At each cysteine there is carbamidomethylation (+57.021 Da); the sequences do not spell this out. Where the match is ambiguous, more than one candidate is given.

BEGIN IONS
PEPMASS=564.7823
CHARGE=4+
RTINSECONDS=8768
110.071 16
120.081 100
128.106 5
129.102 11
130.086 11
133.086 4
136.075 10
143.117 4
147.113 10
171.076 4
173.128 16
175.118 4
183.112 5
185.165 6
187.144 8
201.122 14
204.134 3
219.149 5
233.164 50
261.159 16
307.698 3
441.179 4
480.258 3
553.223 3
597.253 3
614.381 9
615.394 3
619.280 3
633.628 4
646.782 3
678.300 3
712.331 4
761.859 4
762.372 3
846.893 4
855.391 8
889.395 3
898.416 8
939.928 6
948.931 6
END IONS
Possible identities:
- FIVTSADVIHDFCVPSLGLK plus a calcium ion in place of two protons (+37.947 Da), site not determined [toss-up]
Precursor neutral mass: 2255.100 Da
Peak assignments: 110.071: Imm-H, 120.081: Imm-F, 129.102: y1-H2O, 130.086: y1-NH3, 147.113: y1, 173.128: int. VT-CO, 183.112: int. VT-H2O, 201.122: int. VT, 233.164: a2, 261.159: b2, 307.698: y6 2+, 614.381: y6, 646.782: y11-H2O 2+, 712.331: y12 2+, 761.859: y13 2+, 889.395: y16-H2O 2+, 898.416: y16 2+, 939.928: y17-H2O 2+, 948.931: y17 2+

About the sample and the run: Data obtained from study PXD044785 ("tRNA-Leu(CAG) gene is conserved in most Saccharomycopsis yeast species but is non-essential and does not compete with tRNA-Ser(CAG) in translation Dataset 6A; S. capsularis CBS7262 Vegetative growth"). Sample species: Saccharomycopsis capsularis. Recorded for this sample: strain: CBS7262; material: cells; time: vegetative growth, 3 days; medium: YPD agar. Digestion was done with trypsin. Instrument and fragmentation method: Q Exactive, HCD.